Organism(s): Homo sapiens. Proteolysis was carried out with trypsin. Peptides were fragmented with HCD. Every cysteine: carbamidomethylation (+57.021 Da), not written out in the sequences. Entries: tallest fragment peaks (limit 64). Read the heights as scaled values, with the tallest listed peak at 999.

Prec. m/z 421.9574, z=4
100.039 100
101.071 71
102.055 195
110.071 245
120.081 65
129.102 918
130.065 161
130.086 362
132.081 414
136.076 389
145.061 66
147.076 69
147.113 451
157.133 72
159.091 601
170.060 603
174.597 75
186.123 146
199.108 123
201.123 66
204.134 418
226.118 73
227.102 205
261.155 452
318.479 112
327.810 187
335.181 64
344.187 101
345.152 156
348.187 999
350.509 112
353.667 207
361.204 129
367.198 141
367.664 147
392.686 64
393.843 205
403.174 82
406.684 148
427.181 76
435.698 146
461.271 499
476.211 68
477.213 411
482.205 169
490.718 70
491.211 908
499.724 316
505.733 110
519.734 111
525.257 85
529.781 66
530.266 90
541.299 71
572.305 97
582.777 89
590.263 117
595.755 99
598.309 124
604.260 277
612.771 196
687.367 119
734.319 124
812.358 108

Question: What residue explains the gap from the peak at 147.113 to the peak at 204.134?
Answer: Spacing 57.021 -> glycine (G), residue mass 57.021.

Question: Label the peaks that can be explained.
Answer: y1 147.113; y2 204.134; y3 261.155; y4 348.187; y4^2 174.597; y5 461.271; y7 687.367; y7^2 344.187; y10^2 529.781; y11^2 598.309; b7^2 435.698; b8^2 499.724; b10^2 612.771; y1-18 129.102; y1-17 130.086; y2-18 186.123; y6-18 572.305; y7-18^2 335.181; b7-17^2 427.181; b8-18^2 490.718; b8-17^2 491.211; b10-17^2 604.260; internal-SG 145.061; internal-PE-28 199.108; internal-LS 201.123; internal-QP 226.118; internal-PE 227.102; imm. Q 101.071; imm. E 102.055; imm. H 110.071; imm. W 159.091

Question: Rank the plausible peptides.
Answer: WSSEHRSQPELSGGK
Assignment confidence: very high, 99%

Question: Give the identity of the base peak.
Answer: The peak at m/z 348.187 comes from y4, that is, the last 4 residues (SGGK), charge 1+.

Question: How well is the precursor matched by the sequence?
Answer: The calculated value is m/z 421.9564, and the resulting error is +2.4 ppm.

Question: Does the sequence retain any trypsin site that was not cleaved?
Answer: Yes; the enzyme missed 1, after R6.